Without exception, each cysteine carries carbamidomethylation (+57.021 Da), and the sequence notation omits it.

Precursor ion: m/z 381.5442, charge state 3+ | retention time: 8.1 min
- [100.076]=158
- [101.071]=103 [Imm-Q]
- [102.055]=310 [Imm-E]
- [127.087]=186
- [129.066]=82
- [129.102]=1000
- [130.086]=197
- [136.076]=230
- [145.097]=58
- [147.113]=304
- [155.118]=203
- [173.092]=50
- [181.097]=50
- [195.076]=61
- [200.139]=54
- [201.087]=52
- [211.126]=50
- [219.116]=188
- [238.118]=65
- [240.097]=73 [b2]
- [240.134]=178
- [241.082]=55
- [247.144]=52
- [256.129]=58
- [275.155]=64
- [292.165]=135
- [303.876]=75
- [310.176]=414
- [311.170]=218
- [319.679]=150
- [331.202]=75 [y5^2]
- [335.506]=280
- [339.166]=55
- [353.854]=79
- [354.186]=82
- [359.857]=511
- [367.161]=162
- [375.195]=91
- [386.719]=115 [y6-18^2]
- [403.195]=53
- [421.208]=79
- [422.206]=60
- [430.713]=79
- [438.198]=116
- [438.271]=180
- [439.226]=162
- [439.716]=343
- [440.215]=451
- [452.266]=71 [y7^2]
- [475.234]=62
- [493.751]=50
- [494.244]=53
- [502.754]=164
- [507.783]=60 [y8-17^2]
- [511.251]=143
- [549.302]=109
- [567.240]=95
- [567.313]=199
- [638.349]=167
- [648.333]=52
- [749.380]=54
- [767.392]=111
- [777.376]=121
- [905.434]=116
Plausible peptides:
1. (pyro)-QQLETEKKR [40%]
Precursor neutral mass: 1141.611 Da
Likely co-fragmented peptide: M(ox)VQEAEKYK (3+, m/z 381.19): y1 147.11, y2 310.18, y3 438.27, y4 567.31, y5 638.35, y6 767.39

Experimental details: The sample was obtained from Homo sapiens. Recorded for this sample: material: right atrium biopsy; clinical group: mitral valve regurgitation; fraction: 7. Protein digestion was performed with trypsin. For these measurements the instrument was Q Exactive and fragmentation was done by HCD.